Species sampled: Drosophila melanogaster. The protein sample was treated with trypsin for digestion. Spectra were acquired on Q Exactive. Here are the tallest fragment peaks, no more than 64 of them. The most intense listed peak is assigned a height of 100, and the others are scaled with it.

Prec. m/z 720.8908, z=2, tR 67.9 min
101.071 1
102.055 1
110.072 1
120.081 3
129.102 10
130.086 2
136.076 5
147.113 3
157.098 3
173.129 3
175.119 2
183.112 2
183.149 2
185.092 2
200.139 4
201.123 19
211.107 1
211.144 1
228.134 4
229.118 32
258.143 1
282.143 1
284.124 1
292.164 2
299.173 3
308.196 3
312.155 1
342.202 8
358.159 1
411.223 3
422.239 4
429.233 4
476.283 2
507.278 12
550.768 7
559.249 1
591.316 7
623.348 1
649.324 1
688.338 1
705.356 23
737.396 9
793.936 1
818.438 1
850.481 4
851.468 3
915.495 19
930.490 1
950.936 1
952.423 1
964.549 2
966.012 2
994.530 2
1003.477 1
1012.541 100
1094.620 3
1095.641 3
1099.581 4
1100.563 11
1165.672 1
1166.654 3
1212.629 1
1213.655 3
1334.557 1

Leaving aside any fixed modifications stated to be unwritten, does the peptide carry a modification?
Modifications to report: none.

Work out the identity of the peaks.
101.071 imm. Q
102.055 imm. E
120.081 imm. F
129.102 y1-H2O
130.086 y1-NH3
147.113 y1
157.098 internal SP-CO
183.149 internal PL-CO
185.092 internal SP
201.123 a2
211.107 b2-H2O
211.144 internal PL
229.118 b2
258.143 y2-NH3
282.143 internal SPP
284.124 internal PAD
308.196 internal PPL
342.202 b3
411.223 b4-H2O
422.239 y3
429.233 b4
476.283 internal PPLPA
559.249 internal PADFQ
591.316 internal PPLPAD
623.348 b6
688.338 y6-NH3
705.356 y6
818.438 y7
915.495 y8
994.530 y9-H2O
1012.541 y9
1099.581 y10

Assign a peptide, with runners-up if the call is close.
{"VELSPPLPADFQK": "confident"}

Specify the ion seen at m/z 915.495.
The peak at m/z 915.495 comes from y8, that is, the last 8 residues (PLPADFQK), charge 1+.

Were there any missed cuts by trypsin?
None present.

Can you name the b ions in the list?
b2, b3, b4 and b6.

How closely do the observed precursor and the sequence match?
We calculate m/z 720.8903, so the error is +0.7 ppm.